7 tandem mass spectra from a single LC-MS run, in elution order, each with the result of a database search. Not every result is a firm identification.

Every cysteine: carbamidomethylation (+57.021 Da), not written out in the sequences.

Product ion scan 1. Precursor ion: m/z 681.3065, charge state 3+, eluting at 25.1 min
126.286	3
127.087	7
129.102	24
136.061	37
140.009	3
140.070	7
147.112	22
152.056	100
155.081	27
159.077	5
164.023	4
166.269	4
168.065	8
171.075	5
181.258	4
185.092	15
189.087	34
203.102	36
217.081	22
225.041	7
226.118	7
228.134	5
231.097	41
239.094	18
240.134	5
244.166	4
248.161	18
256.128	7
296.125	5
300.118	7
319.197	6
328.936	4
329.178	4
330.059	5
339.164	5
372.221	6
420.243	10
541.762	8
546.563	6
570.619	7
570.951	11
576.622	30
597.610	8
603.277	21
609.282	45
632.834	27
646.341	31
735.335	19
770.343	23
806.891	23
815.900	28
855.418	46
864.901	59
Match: SEPGTTSTQRPSS(ph)PETATK (prob. 65%) / SEPGTTSTQRPS(ph)SPETATK (prob. 15%) / SEPGTTS(ph)TQRPSSPETATK (prob. 5%) / other (prob. 15%)
Protein's organism: Homo sapiens
Ions assigned for the first candidate: y1-H2O = 129.102 | y1 = 147.112 | a2 = 189.087 | b2 = 217.081 | y2 = 248.161 | int(PGT) = 256.128 | b3-H2O = 296.125 | y3 = 319.197 | y4 = 420.243 | y17(3+) = 609.282 | y6 = 646.341 | y13(2+) = 735.335 | y16-H3PO4(2+) = 815.900 | y16(2+) = 864.901

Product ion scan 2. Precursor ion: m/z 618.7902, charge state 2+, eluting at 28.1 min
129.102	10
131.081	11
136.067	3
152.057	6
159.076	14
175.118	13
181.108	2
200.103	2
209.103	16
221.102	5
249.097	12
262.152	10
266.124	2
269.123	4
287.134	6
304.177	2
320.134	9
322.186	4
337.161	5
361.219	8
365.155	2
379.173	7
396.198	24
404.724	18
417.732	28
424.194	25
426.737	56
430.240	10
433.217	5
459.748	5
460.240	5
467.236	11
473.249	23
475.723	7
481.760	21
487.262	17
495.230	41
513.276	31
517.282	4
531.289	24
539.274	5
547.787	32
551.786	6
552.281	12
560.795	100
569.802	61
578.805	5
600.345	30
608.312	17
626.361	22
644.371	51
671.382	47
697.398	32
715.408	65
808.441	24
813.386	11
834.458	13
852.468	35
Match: SAQHALTS(ph)VSR (prob. 85%) / SAQHALT(ph)SVSR (prob. 10%)
Error: -0.1 ppm
Protein's organism: Homo sapiens
Ions assigned for the first candidate: a2 = 131.081 | b2 = 159.076 | y1 = 175.118 | int(HA-CO) = 181.108 | int(AQ) = 200.103 | int(HA) = 209.103 | y2 = 262.152 | int(QH) = 266.124 | b3-H2O = 269.123 | b3 = 287.134 | int(HAL) = 322.186 | int(AQH) = 337.161 | y3 = 361.219 | a4 = 396.198 | b4 = 424.194 | y8-H3PO4(2+) = 426.737 | y4-H3PO4 = 430.240 | a5 = 467.236 | y8(2+) = 475.723 | b5 = 495.230 | y5-H3PO4 = 531.289 | prec-H3PO4(2+) = 569.802 | b6 = 608.312 | y6-H3PO4 = 644.371 | y7-H3PO4 = 715.408 | y7 = 813.386 | y8-H3PO4 = 852.468

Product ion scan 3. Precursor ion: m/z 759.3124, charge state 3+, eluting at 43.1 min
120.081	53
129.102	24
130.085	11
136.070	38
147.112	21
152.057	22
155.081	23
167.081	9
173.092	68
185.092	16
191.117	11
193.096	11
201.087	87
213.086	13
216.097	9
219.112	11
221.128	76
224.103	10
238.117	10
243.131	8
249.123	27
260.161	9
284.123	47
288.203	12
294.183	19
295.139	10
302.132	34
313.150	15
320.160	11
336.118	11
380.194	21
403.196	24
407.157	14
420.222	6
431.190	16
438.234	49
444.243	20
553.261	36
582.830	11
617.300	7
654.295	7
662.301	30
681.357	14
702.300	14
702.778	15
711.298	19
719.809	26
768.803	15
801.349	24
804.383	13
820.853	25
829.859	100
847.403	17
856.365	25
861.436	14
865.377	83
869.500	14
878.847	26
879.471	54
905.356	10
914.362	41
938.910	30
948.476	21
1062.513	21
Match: AETFAGYDCTNSPT(ph)KN(deam)GSFK (prob. 65%) / other (prob. 35%)
Ions assigned: imm. F = 120.081 | y1-H2O = 129.102 | y1-NH3 = 130.085 | y1 = 147.112 | int(SP-H2O) = 167.081 | a2 = 173.092 | int(SP) = 185.092 | int(FA-CO) = 191.117 | b2 = 201.087 | int(TN) = 216.097 | int(FA) = 219.112 | int(TF-CO) = 221.128 | int(TF) = 249.123 | b3-H2O = 284.123 | y2 = 294.183 | b3 = 302.132 | int(TFA) = 320.160 | int(GYD) = 336.118 | int(AGYD) = 407.157 | y4-H2O = 420.222 | b4-H2O = 431.190 | y4 = 438.234 | y5 = 553.261 | y12-H3PO4(2+) = 662.301 | y6 = 681.357 | y12-NH3(2+) = 702.778 | y12(2+) = 711.298 | y13-H3PO4(2+) = 719.809 | y13(2+) = 768.803 | y14-H3PO4(2+) = 801.349 | y15-H3PO4(2+) = 829.859 | y16-H3PO4(2+) = 865.377 | y15(2+) = 878.847 | y16-H2O(2+) = 905.356 | y16(2+) = 914.362 | y17-H3PO4(2+) = 938.910 | y9-H3PO4 = 948.476 | y10-H3PO4 = 1062.513

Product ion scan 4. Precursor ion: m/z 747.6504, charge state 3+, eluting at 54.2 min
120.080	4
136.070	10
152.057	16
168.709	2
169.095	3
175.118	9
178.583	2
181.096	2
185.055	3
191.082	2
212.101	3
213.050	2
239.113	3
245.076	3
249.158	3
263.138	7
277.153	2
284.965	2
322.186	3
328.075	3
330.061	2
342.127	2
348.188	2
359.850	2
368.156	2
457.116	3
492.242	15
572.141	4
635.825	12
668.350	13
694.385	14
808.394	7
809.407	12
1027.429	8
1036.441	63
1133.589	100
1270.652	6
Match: VS(ph)DDEDETHPNIDTASLFR (prob. 90%)
Error: +1.0 ppm
Protein's organism: Homo sapiens
Ions assigned: imm. F = 120.080 | b2-H3PO4 = 169.095 | y1 = 175.118 | int(PN) = 212.101 | int(TH) = 239.113 | int(DE) = 245.076 | y2 = 322.186 | int(SLF) = 348.188 | int(ETH) = 368.156 | y11(2+) = 635.825 | y6 = 694.385 | y14(2+) = 808.394 | y7 = 809.407 | y10 = 1133.589 | y11 = 1270.652

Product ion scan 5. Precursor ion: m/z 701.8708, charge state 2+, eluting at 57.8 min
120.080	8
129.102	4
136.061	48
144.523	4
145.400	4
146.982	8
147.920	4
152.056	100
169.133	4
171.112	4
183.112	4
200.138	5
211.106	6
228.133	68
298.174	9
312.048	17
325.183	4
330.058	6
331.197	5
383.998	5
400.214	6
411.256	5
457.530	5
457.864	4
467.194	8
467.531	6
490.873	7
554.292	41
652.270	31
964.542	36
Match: INLPTVLPGS(ph)PSK (prob. 85%) / other (prob. 15%)
Error: +0.1 ppm
Protein's organism: Homo sapiens
Ions assigned: y1-H2O = 129.102 | a2 = 200.138 | b2-NH3 = 211.106 | b2 = 228.133 | int(PTV) = 298.174 | y3 = 331.197 | y4-H3PO4 = 400.214 | y6-H3PO4 = 554.292 | y6 = 652.270 | y10-H3PO4 = 964.542

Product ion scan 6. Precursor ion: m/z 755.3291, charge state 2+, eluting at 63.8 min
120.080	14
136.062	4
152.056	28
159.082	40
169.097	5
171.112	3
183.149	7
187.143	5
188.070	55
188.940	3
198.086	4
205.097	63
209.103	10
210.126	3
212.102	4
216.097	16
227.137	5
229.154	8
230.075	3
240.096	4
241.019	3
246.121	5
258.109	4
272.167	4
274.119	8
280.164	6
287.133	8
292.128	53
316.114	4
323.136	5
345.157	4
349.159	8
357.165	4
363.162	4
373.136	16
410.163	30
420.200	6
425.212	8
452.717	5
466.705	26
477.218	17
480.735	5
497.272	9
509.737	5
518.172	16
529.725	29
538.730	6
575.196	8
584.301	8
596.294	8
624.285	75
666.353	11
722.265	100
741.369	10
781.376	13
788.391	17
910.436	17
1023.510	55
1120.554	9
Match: HAS(ph)AAGFPLSGAASW (prob. 99%)
Error: -0.9 ppm
Protein's organism: Homo sapiens
Ions assigned: imm. F = 120.080 | int(SGA-H2O) = 198.086 | y1 = 205.097 | b2 = 209.103 | int(SGA) = 216.097 | y2-H2O = 274.119 | int(SGAA) = 287.133 | y2 = 292.128 | y3-H2O = 345.157 | b4-H3PO4 = 349.159 | y3 = 363.162 | b8(2+) = 410.163 | b5-H3PO4 = 420.200 | b9(2+) = 466.705 | b6-H3PO4 = 477.218 | int(PLSGAA) = 497.272 | b5 = 518.172 | b11-H2O(2+) = 529.725 | b11(2+) = 538.730 | b6 = 575.196 | b7-H3PO4 = 624.285 | b7 = 722.265 | y8 = 788.391 | b13-H3PO4 = 1120.554

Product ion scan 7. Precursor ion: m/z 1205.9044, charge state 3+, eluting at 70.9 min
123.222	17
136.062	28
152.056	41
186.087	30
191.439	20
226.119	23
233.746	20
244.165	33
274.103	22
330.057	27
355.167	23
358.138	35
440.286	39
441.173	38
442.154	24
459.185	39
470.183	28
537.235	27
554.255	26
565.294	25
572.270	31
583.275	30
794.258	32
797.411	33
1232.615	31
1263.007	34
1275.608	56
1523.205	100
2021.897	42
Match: NAGDTLPQEDLPLTKPEMFENPLY(ph)GSLSSFPK (prob. 70%) / NAGDTLPQEDLPLTKPEMFENPLYGS(ph)LSSFPK (prob. 15%) / other (prob. 15%)
Protein's organism: Homo sapiens
Ions assigned for the first candidate: b2 = 186.087 | y2 = 244.165 | int(GDT) = 274.103 | b4 = 358.138 | int(PLTK) = 440.286 | b5-H2O = 441.173 | b5-NH3 = 442.154 | b5 = 459.185 | b6-H2O = 554.255 | y5 = 565.294 | b6 = 572.270 | int(PQEDL) = 583.275 | b15(2+) = 797.411 | y11 = 1275.608

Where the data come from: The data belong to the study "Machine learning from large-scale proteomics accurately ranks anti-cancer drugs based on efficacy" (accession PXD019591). The sample derives from Homo sapiens. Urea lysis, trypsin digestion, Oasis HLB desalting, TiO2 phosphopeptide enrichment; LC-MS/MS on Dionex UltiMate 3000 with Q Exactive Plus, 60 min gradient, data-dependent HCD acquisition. Conditions of this sample: material: cancer cell line. Protein cleavage by trypsin. These spectra were measured on Q Exactive Plus.